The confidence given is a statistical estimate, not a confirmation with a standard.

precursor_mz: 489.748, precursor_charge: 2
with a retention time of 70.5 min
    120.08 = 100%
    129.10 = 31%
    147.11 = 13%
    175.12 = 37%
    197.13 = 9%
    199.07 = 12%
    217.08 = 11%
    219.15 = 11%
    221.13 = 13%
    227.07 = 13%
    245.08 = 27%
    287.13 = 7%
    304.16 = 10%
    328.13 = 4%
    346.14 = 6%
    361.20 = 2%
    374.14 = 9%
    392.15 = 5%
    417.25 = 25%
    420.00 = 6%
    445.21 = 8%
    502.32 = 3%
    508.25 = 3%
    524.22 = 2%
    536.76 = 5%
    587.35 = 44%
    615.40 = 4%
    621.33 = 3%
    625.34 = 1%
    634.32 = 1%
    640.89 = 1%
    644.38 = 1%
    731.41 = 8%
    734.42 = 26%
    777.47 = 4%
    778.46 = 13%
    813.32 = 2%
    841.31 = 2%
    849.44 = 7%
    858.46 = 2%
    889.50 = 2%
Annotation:
* 175.12 = y1 +R
* 304.16 = y2 +E
* 417.25 = y3 +L
* 587.35 = y5 +VA
* 734.42 = y6 +F
* 849.44 = y7 +D
* 245.08 = b2 +ED
* 392.15 = b3 +F
* 287.13 = y2-NH3
* 227.07 = b2-H2O
* 374.14 = b3-H2O
* 217.08 = a2
* 120.08 = imm(F)
Possible sequences:
- EDFVALER [0.99]
Modified residues: none; Chemical formula: C43H67N11O15; Calculated monoisotopic mass: 977.4818 Da; Cleavages seen: 6 of 7; From protein: Ribonuclease H1 (RNASEH1, O60930); Protein positions: 242-249; Taxon: Homo sapiens; Observed mass: 977.481 Da

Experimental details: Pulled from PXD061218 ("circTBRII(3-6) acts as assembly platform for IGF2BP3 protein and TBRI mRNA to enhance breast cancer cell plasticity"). Origin (species): Homo sapiens. Sample details: strain: MDA-MB-231; material: cell lysate; extract: RNA pull-down with biotinylated antisense probe, on-bead tryptic digest. Enzyme used for proteolysis: trypsin. Fragmentation: HCD; instrument: Orbitrap Exploris 480.